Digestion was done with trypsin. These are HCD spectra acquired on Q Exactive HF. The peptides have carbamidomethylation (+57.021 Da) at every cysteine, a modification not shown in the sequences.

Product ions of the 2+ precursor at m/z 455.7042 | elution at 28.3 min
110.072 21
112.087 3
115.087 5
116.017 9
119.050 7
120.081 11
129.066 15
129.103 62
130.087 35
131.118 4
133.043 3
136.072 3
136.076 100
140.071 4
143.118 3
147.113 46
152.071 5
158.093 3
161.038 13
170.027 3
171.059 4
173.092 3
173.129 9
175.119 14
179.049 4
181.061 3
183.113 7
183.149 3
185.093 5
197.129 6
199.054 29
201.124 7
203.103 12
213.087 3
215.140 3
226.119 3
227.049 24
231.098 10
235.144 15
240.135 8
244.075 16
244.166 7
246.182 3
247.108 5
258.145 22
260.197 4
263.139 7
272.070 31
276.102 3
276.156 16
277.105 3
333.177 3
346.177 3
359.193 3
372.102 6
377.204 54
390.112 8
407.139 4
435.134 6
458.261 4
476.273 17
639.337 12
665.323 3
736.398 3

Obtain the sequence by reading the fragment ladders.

Converting the precursor at m/z 455.7042 (2+) to neutral mass gives 909.394 Da.

The y ions, taken from the C-terminus, build up from water plus a proton (19.018):
y1 147.113: +128.095 = K
y2 276.156: +129.043 = E
y3 377.204: +101.048 = T
y4 476.273: +99.069 = V
y5 639.337: +163.064 = Y
Final y -> MH+: 271.06 = an open gap

The b series is read from the N-terminus and starts from a proton (1.007):
b? 272.070: +271.063 = an open gap
b? 435.134: +163.064 = Y

Result: <gap 271.063>YVTEK, incomplete where a mass is shown.

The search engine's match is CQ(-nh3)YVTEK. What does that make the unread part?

271.063: C(cam)Q(-nh3), 271.063 by calculation
Total: 909.390 Da calculated, 909.394 Da from the precursor.

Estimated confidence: good, 90%
Peak assignments: 147.113 [y1 +K] | 276.156 [y2 +E] | 377.204 [y3 +T] | 476.273 [y4 +V] | 639.337 [y5 +Y] | 272.070 [b2 +CQ(-nh3)] | 435.134 [b3 +Y] | 129.103 [y1-18] | 130.087 [y1-17] | 258.145 [y2-18] | 359.193 [y3-18] | 458.261 [y4-18] | 133.043 [a1] | 244.075 [a2] | 407.139 [a3] | 173.129 [internal-VT-28] | 183.113 [internal-VT-18] | 201.124 [internal-VT] | 203.103 [internal-TE-28] | 213.087 [internal-TE-18] | 231.098 [internal-TE] | 235.144 [internal-YV-28] | 263.139 [internal-YV] | 136.076 [imm. Y]